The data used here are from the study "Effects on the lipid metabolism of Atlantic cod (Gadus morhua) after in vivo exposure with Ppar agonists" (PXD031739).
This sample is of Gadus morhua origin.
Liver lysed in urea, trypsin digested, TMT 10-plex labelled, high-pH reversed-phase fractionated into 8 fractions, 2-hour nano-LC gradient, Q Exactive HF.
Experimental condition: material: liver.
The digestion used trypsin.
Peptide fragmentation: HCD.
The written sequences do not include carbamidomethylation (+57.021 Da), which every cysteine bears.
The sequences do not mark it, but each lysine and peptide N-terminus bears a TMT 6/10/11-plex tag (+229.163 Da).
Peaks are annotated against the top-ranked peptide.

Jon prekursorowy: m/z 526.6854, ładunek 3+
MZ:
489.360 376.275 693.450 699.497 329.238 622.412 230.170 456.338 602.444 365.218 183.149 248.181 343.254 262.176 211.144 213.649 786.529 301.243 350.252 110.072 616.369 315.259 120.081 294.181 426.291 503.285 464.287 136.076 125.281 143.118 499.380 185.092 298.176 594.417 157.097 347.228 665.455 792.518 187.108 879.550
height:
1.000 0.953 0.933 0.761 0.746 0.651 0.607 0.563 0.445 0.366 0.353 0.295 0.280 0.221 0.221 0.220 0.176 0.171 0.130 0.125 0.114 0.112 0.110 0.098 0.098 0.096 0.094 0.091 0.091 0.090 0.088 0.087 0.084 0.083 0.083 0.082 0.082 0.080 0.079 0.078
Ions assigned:
489.360,y2
376.275,y1
693.450,b5
699.497,y4
329.238,b1
622.412,b4
230.170,intact tag
602.444,y3
365.218,internal-PPVA
183.149,internal-PL-CO
211.144,internal-PL
786.529,y5
301.243,a1
350.252,y4^2+
294.181,internal-PPV
426.291,b2
464.287,internal-PPVAV
185.092,internal-SP
298.176,internal-SPL
594.417,a4
157.097,internal-SP-CO
665.455,a5
792.518,b6
187.108,internal-VS
879.550,b7
Leading candidate: VPPVAVSPLIK (0.99)
Modified residues: only the fixed ones | Mass error: +1.4 ppm | Intensity explained: 77% | Backbone bonds with an ion: 9 of 10 | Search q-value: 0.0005 | Protein match: ATP synthase F(0) complex subunit e, mitochondrial (atp5me, A0A8C5AYB7)